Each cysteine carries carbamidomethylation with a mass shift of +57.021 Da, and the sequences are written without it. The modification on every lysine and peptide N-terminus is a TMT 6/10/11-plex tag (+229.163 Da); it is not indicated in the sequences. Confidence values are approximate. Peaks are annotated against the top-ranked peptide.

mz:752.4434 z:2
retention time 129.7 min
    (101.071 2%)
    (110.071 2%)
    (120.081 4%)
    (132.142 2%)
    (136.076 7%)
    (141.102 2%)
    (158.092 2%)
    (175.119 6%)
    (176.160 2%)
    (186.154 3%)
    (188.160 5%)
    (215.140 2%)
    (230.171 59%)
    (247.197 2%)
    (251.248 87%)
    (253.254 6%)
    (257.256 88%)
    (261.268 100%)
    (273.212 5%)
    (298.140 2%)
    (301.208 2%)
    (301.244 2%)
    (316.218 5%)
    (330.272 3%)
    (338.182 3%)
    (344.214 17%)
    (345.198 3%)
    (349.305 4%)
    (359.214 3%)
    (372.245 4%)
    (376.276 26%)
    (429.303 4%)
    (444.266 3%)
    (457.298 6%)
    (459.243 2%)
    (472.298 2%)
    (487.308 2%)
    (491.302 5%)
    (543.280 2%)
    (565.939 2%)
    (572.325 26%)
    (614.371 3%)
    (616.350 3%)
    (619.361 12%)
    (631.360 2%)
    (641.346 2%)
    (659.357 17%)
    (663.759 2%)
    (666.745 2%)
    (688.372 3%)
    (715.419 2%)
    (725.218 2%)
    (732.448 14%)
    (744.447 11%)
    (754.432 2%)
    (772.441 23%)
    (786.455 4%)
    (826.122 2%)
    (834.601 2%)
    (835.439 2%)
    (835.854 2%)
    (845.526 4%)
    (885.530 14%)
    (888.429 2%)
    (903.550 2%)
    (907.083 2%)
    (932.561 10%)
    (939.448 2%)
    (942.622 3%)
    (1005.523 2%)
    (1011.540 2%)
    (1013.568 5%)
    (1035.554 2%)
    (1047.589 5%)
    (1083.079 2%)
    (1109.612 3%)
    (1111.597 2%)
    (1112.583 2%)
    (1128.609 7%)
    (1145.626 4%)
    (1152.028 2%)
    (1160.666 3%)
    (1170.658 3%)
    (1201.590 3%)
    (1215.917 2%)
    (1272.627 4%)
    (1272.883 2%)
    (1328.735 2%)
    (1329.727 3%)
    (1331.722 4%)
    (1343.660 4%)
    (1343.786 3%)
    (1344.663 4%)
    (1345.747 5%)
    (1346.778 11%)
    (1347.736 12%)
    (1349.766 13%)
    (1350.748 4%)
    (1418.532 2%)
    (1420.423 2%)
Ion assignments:
101.071	imm. Q
230.171	whole tag
316.218	a1
344.214	b1
376.276	y1
429.303	a2
457.298	b2
491.302	y2
572.325	b3
619.361	y3
631.360	a4
641.346	b4-18
659.357	b4
715.419	y4-17
732.448	y4
744.447	a5
754.432	b5-18
772.441	b5
845.526	y5
885.530	b6
932.561	y6
1047.589	y7
1128.609	b8
1160.666	y8
Peptide candidates:
#1 NIDSIIQDK (confidence 99%)
PTMs: only the fixed ones
Theoretical neutral mass: 1502.8710 Da
Error: +0.8 ppm
Stretches of unproven order: none

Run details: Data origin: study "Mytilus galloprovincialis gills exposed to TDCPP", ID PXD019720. Sampled organism(s): Mytilus galloprovincialis. Experimental condition: run type: fraction series; material: gills; mixed conditions: control, solvent control (acetone) and TDCPP 10 µg/L at 7 and 28 days; extract: high pH reversed-phase peptide fraction; fraction: fraction 4. The enzyme used for digestion was trypsin. The instrument in this experiment was LTQ Orbitrap Elite.